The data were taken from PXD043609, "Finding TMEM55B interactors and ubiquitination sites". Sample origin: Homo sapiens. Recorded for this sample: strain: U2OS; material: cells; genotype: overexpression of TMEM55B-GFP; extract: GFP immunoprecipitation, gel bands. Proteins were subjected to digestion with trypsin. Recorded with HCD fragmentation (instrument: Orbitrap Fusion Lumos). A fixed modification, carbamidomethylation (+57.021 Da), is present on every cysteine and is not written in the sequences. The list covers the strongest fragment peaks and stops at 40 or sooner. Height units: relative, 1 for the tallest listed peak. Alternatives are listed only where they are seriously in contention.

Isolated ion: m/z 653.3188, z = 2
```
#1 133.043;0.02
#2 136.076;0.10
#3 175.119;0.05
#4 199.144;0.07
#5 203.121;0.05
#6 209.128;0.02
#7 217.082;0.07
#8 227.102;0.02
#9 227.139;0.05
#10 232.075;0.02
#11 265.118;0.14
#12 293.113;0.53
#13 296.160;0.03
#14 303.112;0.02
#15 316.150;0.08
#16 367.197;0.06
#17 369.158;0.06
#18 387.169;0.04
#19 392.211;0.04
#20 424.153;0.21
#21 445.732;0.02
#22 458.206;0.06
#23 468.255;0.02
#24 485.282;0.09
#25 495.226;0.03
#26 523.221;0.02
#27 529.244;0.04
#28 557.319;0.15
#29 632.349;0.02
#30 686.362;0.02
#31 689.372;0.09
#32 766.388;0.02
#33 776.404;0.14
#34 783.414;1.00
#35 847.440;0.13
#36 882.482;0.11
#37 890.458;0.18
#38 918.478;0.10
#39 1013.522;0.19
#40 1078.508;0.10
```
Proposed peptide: YEMVPEPVWR [firm]
Chemical formula: C61H88N14O16S
Precursor mass error: +0.5 ppm
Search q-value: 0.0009
Neutral mass: 1304.623 Da
Termini: one end was not made by the enzyme
Order not fixed by the main ion series: Y1-E2, P7-W9
Interpreted peaks:
136.08 imm Y
175.12 y(1)
227.10 internal PE
265.12 a(2)
293.11 b(2)
392.21 y(6)++
424.15 b(3)
495.23 a(4)
523.22 b(4)
557.32 y(4)
686.36 y(5)
766.39 y(6)-NH3
783.41 y(6)
882.48 y(7)
1013.52 y(8)